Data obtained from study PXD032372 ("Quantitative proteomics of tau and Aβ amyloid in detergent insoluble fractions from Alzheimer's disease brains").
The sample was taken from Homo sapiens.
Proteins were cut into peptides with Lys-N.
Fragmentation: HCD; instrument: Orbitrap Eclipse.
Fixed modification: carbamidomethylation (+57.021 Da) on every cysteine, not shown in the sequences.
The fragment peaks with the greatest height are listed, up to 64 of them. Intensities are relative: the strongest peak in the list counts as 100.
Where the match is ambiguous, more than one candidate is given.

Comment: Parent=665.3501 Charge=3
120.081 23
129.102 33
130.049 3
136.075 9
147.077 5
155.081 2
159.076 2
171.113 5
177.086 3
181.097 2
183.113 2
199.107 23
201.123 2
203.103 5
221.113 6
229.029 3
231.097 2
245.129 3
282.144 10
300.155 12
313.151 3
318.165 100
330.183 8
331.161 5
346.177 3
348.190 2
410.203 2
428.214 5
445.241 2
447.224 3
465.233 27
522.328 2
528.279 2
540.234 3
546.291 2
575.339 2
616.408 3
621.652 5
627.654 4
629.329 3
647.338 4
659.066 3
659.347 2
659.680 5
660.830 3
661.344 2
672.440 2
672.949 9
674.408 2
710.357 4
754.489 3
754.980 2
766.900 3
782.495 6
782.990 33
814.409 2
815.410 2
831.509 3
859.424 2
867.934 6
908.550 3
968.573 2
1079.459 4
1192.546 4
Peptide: KEDRYEEEIKVLSDKL
Confidence: 90%
Competing matches: -
Mods: none | Elemental formula: C87H144N22O31 | Theoretical neutral mass: 1993.0368 Da | Intensity explained: 11% | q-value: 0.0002 | Source protein: Tropomyosin alpha-1 chain (TPM1, P09493)
Identified fragments:
575.339  y5
674.408  y6
1079.459  b8
540.234  b8(2+)
1192.546  b9
660.830  b10(2+)
710.357  b11(2+)
766.900  b12(2+)
867.934  b14(2+)
859.424  b14-17(2+)
659.347  parent-18(3+)
659.680  parent-17(3+)
136.075  Y immonium